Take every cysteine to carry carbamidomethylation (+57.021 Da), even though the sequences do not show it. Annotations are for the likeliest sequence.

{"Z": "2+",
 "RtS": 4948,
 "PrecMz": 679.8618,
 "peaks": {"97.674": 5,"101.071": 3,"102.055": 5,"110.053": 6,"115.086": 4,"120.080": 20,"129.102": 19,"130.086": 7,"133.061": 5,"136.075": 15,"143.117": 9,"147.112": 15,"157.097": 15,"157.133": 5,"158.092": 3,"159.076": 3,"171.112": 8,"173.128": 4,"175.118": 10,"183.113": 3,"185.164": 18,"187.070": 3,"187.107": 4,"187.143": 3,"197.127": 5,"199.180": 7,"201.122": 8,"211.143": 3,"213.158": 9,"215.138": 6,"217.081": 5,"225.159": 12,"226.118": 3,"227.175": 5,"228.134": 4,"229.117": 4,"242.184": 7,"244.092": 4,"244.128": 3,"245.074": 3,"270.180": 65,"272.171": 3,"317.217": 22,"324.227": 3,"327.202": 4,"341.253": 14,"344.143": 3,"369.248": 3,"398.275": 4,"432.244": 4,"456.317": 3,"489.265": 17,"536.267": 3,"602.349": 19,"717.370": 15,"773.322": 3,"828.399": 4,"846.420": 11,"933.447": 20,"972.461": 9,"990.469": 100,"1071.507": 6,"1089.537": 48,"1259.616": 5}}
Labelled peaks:
102.055 → Imm-E
129.102 → a2
130.086 → y1-NH3
143.117 → internal GI-CO
147.112 → y1
157.097 → b2
171.112 → internal GI
185.164 → internal IV-CO
201.122 → internal DL-CO
213.158 → internal IV
217.081 → internal SE
226.118 → internal VGS-H2O
229.117 → internal DL
242.184 → a3
244.128 → internal VGS
245.074 → internal ED
270.180 → b3
317.217 → y3
327.202 → internal GIVG
341.253 → a4
369.248 → b4
432.244 → y4
489.265 → y5
536.267 → y11-H2O^2+
602.349 → y6
717.370 → y7
828.399 → y8-H2O
846.420 → y8
933.447 → y9
972.461 → y10-H2O
990.469 → y10
1089.537 → y11
Suggested sequence: VGIVGSEDLGN(+0.98)GLK 99%
Modified residues: deamidation on N11
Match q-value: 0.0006

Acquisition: The sample was digested using trypsin. The instrument was Q Exactive Plus, and the fragmentation method was HCD.